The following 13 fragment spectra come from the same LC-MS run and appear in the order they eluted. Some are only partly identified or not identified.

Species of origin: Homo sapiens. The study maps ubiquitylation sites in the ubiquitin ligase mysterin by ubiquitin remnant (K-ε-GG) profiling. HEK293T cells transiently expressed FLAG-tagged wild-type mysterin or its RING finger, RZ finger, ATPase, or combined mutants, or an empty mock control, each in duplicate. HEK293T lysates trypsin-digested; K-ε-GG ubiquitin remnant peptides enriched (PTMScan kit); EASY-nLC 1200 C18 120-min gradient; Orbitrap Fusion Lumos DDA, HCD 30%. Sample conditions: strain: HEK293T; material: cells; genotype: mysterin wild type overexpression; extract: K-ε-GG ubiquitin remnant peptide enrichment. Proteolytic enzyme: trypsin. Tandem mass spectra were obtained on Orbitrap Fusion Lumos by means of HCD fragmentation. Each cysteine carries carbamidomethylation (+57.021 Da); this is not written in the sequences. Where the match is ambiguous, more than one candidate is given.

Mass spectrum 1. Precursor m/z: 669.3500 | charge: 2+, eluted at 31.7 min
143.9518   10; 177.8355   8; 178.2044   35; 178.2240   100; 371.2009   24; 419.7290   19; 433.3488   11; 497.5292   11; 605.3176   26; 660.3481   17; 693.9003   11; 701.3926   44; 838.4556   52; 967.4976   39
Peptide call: GAK(+114.04)EHGAVAVER (very likely)
Protein match: NSFL1 cofactor p47 (NSFL1C, Q9UNZ2)
Residues: 125-136
Residues whose order the peaks leave open: G1-A2, G6-R12
Interpreted peaks:
| m/z | ion |
|---|---|
| 371.2009 | b3 |
| 419.7290 | y8^2 |
| 605.3176 | y10^2 |
| 660.3481 | precursor-H2O^2 |
| 701.3926 | y7 |
| 838.4556 | y8 |
| 967.4976 | y9 |

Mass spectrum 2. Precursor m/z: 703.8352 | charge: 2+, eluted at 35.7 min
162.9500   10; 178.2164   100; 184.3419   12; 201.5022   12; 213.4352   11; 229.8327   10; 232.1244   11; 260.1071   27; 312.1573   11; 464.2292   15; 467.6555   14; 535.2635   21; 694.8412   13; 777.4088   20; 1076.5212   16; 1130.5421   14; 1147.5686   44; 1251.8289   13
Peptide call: MQANNAK(+114.04)AMSAR (very likely)
Protein match: Large ribosomal subunit protein eL29 (RPL29, P47914)
Residues: 57-68
Residues whose order the peaks leave open: M1-Q2, N4-A6, M9-R12
Interpreted peaks:
| m/z | ion |
|---|---|
| 260.1071 | b2 |
| 464.2292 | y4 |
| 535.2635 | y5 |
| 694.8412 | precursor-H2O^2 |
| 777.4088 | y6 |
| 1076.5212 | y9 |
| 1130.5421 | y10-NH3 |
| 1147.5686 | y10 |

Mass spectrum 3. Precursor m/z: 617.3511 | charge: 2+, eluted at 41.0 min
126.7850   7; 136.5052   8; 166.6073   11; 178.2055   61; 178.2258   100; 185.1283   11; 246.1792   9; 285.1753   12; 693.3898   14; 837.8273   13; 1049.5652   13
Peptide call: IANK(+114.04)QFTAVK (very likely)
Protein match: Replication protein A 70 kDa DNA-binding subunit (RPA1, P27694)
Residues: 264-273
Residues whose order the peaks leave open: I1-A2, N3-K4, Q5-A8, V9-K10
Interpreted peaks:
| m/z | ion |
|---|---|
| 185.1283 | b2 |
| 246.1792 | y2 |
| 693.3898 | y6 |
| 1049.5652 | y8 |

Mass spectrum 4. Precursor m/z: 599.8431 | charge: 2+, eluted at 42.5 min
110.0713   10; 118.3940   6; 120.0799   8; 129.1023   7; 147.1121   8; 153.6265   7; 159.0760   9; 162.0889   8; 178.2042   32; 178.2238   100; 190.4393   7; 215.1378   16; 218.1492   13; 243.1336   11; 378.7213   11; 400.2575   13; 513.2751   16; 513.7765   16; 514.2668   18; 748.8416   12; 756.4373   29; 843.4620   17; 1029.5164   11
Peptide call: ELLSPGVK(+114.04)NK (very likely)
Protein match: Ubiquitin carboxyl-terminal hydrolase 10 (USP10, Q14694)
Residues: 715-724
Residues whose order the peaks leave open: E1-L2, P5-N9
Interpreted peaks:
| m/z | ion |
|---|---|
| 129.1023 | y1-H2O |
| 147.1121 | y1 |
| 215.1378 | a2 |
| 243.1336 | b2 |
| 378.7213 | y6^2 |
| 513.2751 | int GVK(+114.04)N |
| 756.4373 | y6 |
| 843.4620 | y7 |

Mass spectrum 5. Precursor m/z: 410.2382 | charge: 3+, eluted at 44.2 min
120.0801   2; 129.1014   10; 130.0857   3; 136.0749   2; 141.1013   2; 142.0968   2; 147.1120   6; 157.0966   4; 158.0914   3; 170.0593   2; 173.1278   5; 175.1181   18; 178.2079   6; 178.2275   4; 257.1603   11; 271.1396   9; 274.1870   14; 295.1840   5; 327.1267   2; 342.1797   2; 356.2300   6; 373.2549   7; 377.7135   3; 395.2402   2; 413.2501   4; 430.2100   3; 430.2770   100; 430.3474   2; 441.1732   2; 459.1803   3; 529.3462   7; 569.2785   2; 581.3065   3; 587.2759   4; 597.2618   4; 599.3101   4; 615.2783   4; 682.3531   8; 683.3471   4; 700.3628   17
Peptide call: LK(+114.04)AGDTVGVVR (near certain)
Protein match: Neuralized-like protein 4 (NEURL4, Q96JN8)
Residues: 632-642
Residues whose order the peaks leave open: L1-K2, A3-D5
Interpreted peaks:
| m/z | ion |
|---|---|
| 129.1014 | int VG-CO |
| 157.0966 | int VG |
| 158.0914 | y1-NH3 |
| 175.1181 | y1 |
| 257.1603 | y2-NH3 |
| 274.1870 | y2 |
| 356.2300 | b2 |
| 373.2549 | y3 |
| 413.2501 | y4-NH3 |
| 430.2770 | y4 |
| 529.3462 | y5 |
| 581.3065 | b5-H2O |
| 599.3101 | b5 |
| 682.3531 | b6-H2O |
| 700.3628 | b6 |

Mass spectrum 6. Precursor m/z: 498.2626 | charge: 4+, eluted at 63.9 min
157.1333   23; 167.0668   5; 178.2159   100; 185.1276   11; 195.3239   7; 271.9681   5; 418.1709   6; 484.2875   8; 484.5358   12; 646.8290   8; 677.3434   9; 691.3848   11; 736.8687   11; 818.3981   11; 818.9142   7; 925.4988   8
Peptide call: ALVAYYQK(+114.04)YVDEASKK (likely); or ALVAYYQKYVDEASK(+114.04)K (long shot)
Protein match: Small ribosomal subunit protein uS9 (RPS16, P62249)
Residues: 91-106
Interpreted peaks for the first candidate:
| m/z | ion |
|---|---|
| 157.1333 | a2 |
| 185.1276 | b2 |
| 646.8290 | y10-NH3^2 |
| 677.3434 | y6 |
| 736.8687 | y11^2 |
| 818.3981 | y12^2 |

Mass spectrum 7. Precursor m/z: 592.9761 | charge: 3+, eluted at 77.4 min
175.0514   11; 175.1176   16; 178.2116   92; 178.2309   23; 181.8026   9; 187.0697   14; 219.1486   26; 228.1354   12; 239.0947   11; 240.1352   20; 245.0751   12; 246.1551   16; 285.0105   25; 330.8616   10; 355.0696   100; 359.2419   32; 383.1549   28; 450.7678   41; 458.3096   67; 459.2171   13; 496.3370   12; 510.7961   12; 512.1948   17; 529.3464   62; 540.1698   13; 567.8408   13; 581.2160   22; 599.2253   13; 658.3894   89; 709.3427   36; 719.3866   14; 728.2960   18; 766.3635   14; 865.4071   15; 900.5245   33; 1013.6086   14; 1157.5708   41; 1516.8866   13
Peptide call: EGVDESFIK(+114.04)EAVLAR (near certain)
Protein match: HEAT repeat-containing protein 1 (HEATR1, Q9H583)
Residues: 511-525
Residues whose order the peaks leave open: E1-G2, V3-F7
Interpreted peaks:
| m/z | ion |
|---|---|
| 175.1176 | y1 |
| 187.0697 | b2 |
| 245.0751 | int DE |
| 246.1551 | y2 |
| 359.2419 | y3 |
| 383.1549 | b4-H2O |
| 450.7678 | y7^2 |
| 458.3096 | y4 |
| 512.1948 | b5-H2O |
| 529.3464 | y5 |
| 599.2253 | b6-H2O |
| 658.3894 | y6 |
| 900.5245 | y7 |
| 1013.6086 | y8 |

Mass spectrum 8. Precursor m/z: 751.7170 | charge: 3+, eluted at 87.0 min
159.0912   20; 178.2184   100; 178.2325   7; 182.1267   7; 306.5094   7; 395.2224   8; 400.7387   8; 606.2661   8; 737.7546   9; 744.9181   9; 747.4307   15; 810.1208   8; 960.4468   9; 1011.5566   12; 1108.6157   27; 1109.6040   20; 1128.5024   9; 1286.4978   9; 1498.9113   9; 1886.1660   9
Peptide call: (-17.03)-QGLK(+114.04)AYSNWPTYPQLYVK (toss-up)
Interpreted peaks:
| m/z | ion |
|---|---|
| 159.0912 | W immonium |
| 747.4307 | y6 |
| 1011.5566 | y8 |
| 1108.6157 | y9 |
| 1128.5024 | b9-NH3 |

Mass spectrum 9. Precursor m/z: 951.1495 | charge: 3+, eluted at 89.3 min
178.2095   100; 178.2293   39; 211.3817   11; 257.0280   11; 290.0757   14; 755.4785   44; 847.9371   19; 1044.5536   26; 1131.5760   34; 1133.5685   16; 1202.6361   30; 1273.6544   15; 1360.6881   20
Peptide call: LEK(+114.04)LQLEYCSLSAASCEPLASVLR (very likely)
Protein match: Ribonuclease inhibitor (RNH1, P13489)
Residues: 144-167
Residues whose order the peaks leave open: L1-L11, C16-E17, P18-R24
Interpreted peaks:
| m/z | ion |
|---|---|
| 755.4785 | y7 |
| 1044.5536 | y9 |
| 1131.5760 | y10 |
| 1202.6361 | y11 |
| 1273.6544 | y12 |
| 1360.6881 | y13 |

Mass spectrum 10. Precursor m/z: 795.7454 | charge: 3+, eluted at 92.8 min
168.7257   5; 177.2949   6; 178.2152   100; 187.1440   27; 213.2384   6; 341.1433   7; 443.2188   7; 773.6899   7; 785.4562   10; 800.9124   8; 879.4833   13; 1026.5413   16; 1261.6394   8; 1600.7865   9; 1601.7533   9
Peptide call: TITK(+114.04)QVPNESFFNFFNPLK (toss-up)
Interpreted peaks:
| m/z | ion |
|---|---|
| 187.1440 | a2 |
| 341.1433 | int PNE |
| 785.4562 | b6 |
| 879.4833 | y7 |
| 1026.5413 | y8 |
| 1600.7865 | y13 |

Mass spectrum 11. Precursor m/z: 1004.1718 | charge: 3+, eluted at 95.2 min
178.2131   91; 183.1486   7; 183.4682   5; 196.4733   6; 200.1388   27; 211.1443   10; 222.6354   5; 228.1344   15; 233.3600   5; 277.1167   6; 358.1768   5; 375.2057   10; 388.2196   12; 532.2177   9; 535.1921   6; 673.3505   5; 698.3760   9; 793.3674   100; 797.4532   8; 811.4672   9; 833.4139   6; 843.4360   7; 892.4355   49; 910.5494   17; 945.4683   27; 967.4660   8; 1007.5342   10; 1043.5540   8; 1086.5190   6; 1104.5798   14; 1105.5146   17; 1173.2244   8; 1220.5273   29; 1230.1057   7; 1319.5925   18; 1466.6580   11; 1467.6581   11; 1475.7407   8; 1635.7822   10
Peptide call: IPVSGPFLVK(+114.04)TGYAFVDCPDESWALK (very likely)
Protein match: Insulin-like growth factor 2 mRNA-binding protein 3 (IGF2BP3, O00425)
Residues: 27-52
Residues whose order the peaks leave open: I1-P2, V3-F7, K10-A14, P19-K26
Interpreted peaks:
| m/z | ion |
|---|---|
| 183.1486 | a2 |
| 211.1443 | b2 |
| 698.3760 | b7 |
| 811.4672 | b8 |
| 910.5494 | b9 |
| 945.4683 | y8 |
| 1105.5146 | y9 |
| 1220.5273 | y10 |
| 1319.5925 | y11 |
| 1466.6580 | y12 |
| 1467.6581 | y12 iso1 |

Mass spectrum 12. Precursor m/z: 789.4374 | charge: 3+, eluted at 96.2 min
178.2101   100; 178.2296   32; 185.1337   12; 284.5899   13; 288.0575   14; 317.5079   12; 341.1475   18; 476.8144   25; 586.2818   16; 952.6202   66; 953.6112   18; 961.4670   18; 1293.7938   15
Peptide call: YPEDK(+114.04)ITPENLPQILLQLK (toss-up)
Interpreted peaks:
| m/z | ion |
|---|---|
| 341.1475 | int PEN |
| 476.8144 | y8^2 |
| 952.6202 | y8 |
| 961.4670 | b7 |

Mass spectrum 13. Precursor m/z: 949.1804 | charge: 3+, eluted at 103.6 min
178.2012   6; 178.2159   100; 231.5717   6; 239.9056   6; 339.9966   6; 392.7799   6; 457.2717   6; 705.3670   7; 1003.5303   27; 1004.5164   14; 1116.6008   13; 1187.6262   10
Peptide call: K(+114.04)LAYVAAGDLAPINAFIGGLAAQEVMK (toss-up)
Interpreted peaks:
| m/z | ion |
|---|---|
| 705.3670 | y6 |
| 1003.5303 | b9 |
| 1116.6008 | b10 |
| 1187.6262 | b11 |